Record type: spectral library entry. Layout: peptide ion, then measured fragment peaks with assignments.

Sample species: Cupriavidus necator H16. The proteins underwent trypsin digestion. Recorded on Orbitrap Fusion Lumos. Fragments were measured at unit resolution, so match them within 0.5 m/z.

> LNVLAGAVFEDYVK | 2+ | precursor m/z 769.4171
136.0, 208 immonium Y
185.0, 275
197.0, 364
203.0, 254
211.1, 191 b2-NH3
215.1, 210
228.0, 591 b2
300.8, 195
305.9, 214
327.1, 624 b3
383.1, 230
398.0, 234
429.9, 216
460.8, 340
463.0, 274
464.0, 207
482.8, 507
493.2, 177 b5-H2O
513.7, 178
519.5, 514
521.1, 258
524.3, 327 y4
527.6, 183
528.7, 250
532.3, 414
541.1, 761
549.8, 230 y10^2
552.5, 182
555.6, 203
556.7, 192
557.5, 249
562.6, 326
569.6, 191
570.6, 276
571.6, 480
578.0, 411
584.0, 375
584.8, 439
585.2, 258
586.1, 235
593.7, 286
595.4, 206
598.6, 184
602.8, 288
605.9, 198
616.5, 228
617.5, 375
619.7, 236
625.6, 282
637.7, 353
639.2, 544 b7
640.1, 390
640.7, 516
643.8, 301
647.6, 300
649.6, 294
651.8, 333
652.9, 354
653.7, 999
654.7, 285
655.6, 397
656.9, 293
658.3, 234
661.4, 546
661.8, 205
667.7, 462
669.5, 514
672.2, 216
678.0, 228
679.4, 190
679.9, 302
687.5, 466
691.6, 277
695.5, 212
697.6, 417
705.3, 299
705.9, 183
715.2, 339
715.5, 345
751.2, 469
751.5, 533
800.4, 396 y6
808.4, 234
810.3, 223
816.3, 230
842.9, 177
875.1, 561
883.3, 203
901.3, 435
965.6, 322
1021.3, 282
1027.4, 616 y9
1028.4, 298 y9+i
1036.3, 224
1119.6, 209
1157.6, 201
1212.4, 200
1225.6, 185
1238.4, 246
1311.0, 450
How sure: very high, 99%